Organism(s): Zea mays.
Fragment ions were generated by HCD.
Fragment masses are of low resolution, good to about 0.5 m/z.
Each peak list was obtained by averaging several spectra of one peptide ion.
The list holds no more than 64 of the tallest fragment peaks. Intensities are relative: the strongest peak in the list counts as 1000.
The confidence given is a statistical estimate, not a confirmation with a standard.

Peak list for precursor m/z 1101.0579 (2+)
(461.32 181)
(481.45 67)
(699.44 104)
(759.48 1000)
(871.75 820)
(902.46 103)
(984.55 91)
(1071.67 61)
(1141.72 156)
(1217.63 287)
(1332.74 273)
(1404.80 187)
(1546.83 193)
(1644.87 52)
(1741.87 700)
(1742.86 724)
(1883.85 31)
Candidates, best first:
1) FAVAAPVAAADSSAAAAPKEEEK 0.90
Mods: none
Cleavages seen: 7 of 22
Peaks accounted for:
(461.32 181) [unknown]
(481.45 67) [unknown]
(699.44 104) [a8]
(759.48 1000) [y6]
(871.75 820) [y18²⁺]
(902.46 103) [unknown]
(984.55 91) [b11]
(1071.67 61) [b12]
(1141.72 156) [unknown]
(1217.63 287) [y12]
(1332.74 273) [y13]
(1404.80 187) [unknown]
(1546.83 193) [unknown]
(1644.87 52) [y17]
(1741.87 700) [y18]
(1742.86 724) [y18 isotope]
(1883.85 31) [y20]